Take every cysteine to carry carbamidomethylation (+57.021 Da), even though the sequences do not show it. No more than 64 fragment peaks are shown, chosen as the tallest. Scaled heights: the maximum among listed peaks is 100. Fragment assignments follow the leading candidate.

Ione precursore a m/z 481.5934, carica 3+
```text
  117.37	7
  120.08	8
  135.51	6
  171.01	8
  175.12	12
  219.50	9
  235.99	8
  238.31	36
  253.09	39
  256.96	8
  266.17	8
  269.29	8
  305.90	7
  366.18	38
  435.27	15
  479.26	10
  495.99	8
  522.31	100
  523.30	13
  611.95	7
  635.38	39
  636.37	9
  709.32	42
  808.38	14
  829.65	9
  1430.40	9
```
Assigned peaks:
ion	m/z
y1	175.12
y3	435.27
y4	522.31
y5	635.38
b2	253.09
b3	366.18
b4	479.26
b6	709.32
b7	808.38
Imm-F	120.08
Peptide call: DHIIDDVISFIR (confidence 0.99)
PTMs: none
Formula: C65H103N17O20
Precursor error: +1.3 ppm
Source protein: Complement component C9 (C9, Q62930)
Position in protein: 427-438
Precursor neutral mass: 1441.758 Da

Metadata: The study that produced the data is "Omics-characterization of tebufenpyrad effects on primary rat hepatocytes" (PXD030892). organism=Rattus norvegicus. Conditions of this sample: treatment: vehicle (DMSO); dose: 0 µM (1% DMSO); time: 24 h. Proteolysis: trypsin. Measurements were performed with Q Exactive as the instrument.